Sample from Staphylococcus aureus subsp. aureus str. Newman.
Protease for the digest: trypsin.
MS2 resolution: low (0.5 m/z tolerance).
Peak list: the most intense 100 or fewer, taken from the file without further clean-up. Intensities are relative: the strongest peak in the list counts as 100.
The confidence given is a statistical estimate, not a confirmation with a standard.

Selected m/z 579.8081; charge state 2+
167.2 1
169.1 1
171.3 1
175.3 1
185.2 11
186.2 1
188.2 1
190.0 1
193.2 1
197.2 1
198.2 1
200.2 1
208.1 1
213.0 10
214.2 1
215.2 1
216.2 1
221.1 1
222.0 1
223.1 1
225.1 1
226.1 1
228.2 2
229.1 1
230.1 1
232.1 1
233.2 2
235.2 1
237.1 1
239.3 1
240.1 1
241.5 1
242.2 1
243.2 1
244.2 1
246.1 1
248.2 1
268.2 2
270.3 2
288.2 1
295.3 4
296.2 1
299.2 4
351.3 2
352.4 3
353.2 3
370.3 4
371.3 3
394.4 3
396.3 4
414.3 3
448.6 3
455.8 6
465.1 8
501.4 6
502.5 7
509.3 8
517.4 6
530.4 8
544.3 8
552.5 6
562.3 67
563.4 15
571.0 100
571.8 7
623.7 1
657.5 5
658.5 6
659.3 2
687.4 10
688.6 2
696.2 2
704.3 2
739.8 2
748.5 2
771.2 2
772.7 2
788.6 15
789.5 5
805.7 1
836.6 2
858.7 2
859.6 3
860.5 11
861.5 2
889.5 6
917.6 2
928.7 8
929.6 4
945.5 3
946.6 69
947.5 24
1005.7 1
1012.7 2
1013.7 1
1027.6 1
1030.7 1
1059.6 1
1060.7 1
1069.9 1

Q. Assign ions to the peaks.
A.
299.2	y3 +SGK(+8)
370.3	y4 +A
687.4	y7 +TTD
788.6	y8 +T
889.5	y9 +T
946.6	y10 +G
530.4	y11++ +I
213.0	b2 +VI
270.3	b3 +G
371.3	b4 +T
860.5	b9
352.4	y4-H2O
185.2	a2
571.0	precursor-H2O++
688.6	y7 isotope
861.5	b9 isotope

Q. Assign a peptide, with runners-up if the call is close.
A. VIGTTTTDASGK(+8)
Reliability: confident, 99%

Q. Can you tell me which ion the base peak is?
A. Peak m/z 571.0 -> precursor-H2O++: the whole peptide after loss of water.

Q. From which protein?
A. Serine-aspartate repeat-containing protein E (sdrE, O86489), residues 758 to 769.

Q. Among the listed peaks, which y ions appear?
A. y3, y4, y7, y8, y9, y10 and y11.

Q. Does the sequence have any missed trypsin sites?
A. None were missed.